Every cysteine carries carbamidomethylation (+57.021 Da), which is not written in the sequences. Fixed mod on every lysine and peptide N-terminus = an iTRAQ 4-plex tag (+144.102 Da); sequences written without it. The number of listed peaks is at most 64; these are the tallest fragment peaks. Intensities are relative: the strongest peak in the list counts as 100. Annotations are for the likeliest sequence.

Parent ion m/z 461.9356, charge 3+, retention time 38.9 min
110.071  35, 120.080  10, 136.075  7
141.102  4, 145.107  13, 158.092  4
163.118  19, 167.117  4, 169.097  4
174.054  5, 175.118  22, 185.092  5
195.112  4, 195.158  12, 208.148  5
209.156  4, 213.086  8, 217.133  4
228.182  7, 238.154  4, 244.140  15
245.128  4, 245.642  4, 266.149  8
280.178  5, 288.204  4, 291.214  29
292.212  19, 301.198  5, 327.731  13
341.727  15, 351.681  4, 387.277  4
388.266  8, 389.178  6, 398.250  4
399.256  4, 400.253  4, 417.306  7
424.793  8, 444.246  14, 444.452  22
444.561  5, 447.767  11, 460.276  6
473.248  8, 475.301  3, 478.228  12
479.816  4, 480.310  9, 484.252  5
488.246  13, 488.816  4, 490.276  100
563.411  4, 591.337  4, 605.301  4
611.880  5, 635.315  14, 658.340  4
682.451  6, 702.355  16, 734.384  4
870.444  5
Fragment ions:
F immonium	120.080
cleaved tag	145.107
y1-NH3	158.092
y1	175.118
b1(2+)	209.156
y4(2+)	245.642
int(PPA)	266.149
b4(2+)	341.727
y6(2+)	351.681
b1	417.306
b6(2+)	447.767
y4-NH3	473.248
int(PPAPD)	478.228
y9(2+)	484.252
y4	490.276
y5	605.301
b4	682.451
y6	702.355
y8	870.444
Leading candidate: KPPAPDPFAR (0.99)
PTMs: only the fixed ones
Calculated monoisotopic mass: 1382.7914 Da
Mass error: -4.6 ppm
Backbone bonds with an ion: 6 of 9
From protein: Rho-associated protein kinase 2 (ROCK2, O75116)
Residues: 1351-1360
Neutral mass: 1382.785 Da
Stretches of unproven order: P3-A4, P7-A9

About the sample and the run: The sample originates from Homo sapiens. enzyme=trypsin. The mass spectrometer was LTQ Orbitrap Velos.